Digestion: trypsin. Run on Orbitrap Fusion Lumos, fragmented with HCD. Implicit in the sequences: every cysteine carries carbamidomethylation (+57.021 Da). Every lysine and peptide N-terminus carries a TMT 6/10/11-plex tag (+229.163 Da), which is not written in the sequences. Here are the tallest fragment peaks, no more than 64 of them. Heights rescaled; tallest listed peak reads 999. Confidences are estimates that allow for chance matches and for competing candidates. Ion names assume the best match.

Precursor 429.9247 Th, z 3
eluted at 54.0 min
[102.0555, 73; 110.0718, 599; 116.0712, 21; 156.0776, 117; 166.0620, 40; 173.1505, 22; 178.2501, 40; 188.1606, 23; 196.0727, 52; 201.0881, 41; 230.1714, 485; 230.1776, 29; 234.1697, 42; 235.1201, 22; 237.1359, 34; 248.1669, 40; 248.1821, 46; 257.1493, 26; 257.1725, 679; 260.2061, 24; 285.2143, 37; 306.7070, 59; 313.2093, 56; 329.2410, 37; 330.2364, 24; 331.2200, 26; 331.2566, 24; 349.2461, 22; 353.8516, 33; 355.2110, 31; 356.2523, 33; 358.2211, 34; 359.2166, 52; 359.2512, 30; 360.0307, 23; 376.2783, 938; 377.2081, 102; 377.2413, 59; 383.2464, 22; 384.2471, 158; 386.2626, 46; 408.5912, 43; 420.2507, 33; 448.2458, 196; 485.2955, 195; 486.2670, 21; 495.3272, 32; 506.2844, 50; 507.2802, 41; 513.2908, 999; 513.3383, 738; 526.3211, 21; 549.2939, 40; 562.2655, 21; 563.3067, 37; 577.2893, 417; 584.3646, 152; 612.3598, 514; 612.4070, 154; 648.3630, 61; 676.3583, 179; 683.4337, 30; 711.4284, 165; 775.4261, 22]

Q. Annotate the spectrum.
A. 376.2783 [y1 +K]; 513.3383 [y2 +H]; 257.1725 [y2^2]; 612.4070 [y3 +V]; 306.7070 [y3^2]; 377.2081 [b1 +M(+15.99)]; 448.2458 [b2 +A]; 577.2893 [b3 +E]; 676.3583 [b4 +V]; 775.4261 [b5 +V]; 359.2512 [y1-NH3]; 495.3272 [y2-H2O]; 384.2471 [b2-CH4SO]; 513.2908 [b3-CH4SO]; 612.3598 [b4-CH4SO]; 711.4284 [b5-CH4SO]; 420.2507 [a2]; 549.2939 [a3]; 648.3630 [a4]; 408.5912 [precursor-CH4SO^3]; 201.0881 [int(AE)]; 237.1359 [int(VH)]; 102.0555 [imm(E)]; 110.0718 [imm(H)]; 230.1714 [cleaved tag]

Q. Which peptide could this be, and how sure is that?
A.
  M(+15.99)AEVVHK (99%)

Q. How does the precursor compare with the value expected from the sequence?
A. Theoretical m/z = 429.9214, thus error = +7.8 ppm.

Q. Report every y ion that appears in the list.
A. y1, y2 and y3.

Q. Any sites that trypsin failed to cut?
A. None.

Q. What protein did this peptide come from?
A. NADH:flavin oxidoreductase/NADH oxidase (Dhaf_1023, B8FZK9), residues 94 to 100.